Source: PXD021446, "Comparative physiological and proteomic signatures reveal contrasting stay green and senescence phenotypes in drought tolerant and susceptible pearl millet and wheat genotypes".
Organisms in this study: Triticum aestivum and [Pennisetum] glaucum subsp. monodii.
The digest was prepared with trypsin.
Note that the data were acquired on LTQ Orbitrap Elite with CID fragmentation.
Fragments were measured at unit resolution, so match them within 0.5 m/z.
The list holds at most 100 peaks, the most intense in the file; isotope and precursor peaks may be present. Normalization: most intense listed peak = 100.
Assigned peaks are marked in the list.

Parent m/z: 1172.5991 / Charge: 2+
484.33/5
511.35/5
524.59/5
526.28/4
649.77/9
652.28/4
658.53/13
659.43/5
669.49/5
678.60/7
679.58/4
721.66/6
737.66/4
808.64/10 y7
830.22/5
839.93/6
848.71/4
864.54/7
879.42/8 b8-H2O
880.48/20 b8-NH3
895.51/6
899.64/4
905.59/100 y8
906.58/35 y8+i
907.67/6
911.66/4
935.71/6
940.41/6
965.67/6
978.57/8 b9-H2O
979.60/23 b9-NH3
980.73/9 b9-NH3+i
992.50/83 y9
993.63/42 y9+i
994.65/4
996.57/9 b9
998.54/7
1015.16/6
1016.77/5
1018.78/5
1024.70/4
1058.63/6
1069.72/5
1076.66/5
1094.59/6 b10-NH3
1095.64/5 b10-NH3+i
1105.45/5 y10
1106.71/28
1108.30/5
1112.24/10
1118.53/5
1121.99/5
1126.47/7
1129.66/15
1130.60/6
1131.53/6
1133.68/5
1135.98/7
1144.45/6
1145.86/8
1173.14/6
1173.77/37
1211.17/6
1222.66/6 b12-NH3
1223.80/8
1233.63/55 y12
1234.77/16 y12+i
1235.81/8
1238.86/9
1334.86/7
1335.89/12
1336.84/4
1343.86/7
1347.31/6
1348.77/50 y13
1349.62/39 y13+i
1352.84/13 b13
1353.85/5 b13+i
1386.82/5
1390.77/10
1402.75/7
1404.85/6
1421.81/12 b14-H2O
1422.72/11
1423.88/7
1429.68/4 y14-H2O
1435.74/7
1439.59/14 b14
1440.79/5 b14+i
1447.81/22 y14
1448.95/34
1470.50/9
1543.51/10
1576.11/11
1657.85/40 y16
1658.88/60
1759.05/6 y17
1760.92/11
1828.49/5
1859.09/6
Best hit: IWN(deam)GNTPIVDAGLSPSYAAQLR
Conf.: 0.70
Also possible: IWNGN(deam)TPIVDAGLSPSYAAQLR (0.10)
Same sequence; the site is what is uncertain.
Observed mass: 2343.184 Da